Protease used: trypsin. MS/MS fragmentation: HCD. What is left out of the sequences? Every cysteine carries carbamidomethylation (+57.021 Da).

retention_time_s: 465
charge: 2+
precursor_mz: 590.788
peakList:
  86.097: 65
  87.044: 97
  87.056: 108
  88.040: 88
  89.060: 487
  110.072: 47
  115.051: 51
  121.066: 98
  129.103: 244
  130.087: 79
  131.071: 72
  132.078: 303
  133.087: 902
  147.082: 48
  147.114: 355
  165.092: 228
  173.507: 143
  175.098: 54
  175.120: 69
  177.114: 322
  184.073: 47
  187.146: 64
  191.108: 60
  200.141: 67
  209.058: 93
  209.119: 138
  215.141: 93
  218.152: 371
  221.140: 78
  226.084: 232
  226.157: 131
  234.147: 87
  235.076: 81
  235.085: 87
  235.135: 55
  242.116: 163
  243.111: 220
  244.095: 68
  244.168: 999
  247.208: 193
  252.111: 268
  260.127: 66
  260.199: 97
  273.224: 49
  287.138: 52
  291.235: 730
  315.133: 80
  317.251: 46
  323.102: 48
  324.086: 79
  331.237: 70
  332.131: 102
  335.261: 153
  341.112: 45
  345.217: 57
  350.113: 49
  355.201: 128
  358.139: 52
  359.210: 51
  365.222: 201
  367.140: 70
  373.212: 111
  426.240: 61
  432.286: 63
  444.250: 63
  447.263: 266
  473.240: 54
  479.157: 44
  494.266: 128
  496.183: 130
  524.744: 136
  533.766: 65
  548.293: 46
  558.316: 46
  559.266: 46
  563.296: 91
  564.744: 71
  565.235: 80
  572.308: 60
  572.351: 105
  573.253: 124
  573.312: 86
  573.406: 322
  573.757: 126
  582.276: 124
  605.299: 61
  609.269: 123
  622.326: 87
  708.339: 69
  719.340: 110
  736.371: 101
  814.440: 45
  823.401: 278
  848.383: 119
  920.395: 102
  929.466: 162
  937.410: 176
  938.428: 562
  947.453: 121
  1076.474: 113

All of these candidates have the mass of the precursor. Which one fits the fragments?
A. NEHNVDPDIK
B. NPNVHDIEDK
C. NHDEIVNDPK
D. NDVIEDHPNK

Answer: C
For the b and y ions, the match counts are 4 for A, 2 for B, 13 for C and 3 for D.

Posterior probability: 0.99
Ions assigned: imm L/I 86.097 | a1 87.056 | imm D 88.040 | imm H 110.072 | y1-H2O 129.103 | y1-NH3 130.087 | y1 147.114 | y2-H2O 226.157 | b2-NH3 235.085 | y2 244.168 | b2 252.111 | b3-NH3 350.113 | b3 367.140 | y4 473.240 | b4-NH3 479.157 | b4 496.183 | y9++ 533.766 | y5 572.308 | prec-NH3++ 582.276 | b5 609.269 | b6 708.339 | y7 814.440 | y8 929.466 | b8 937.410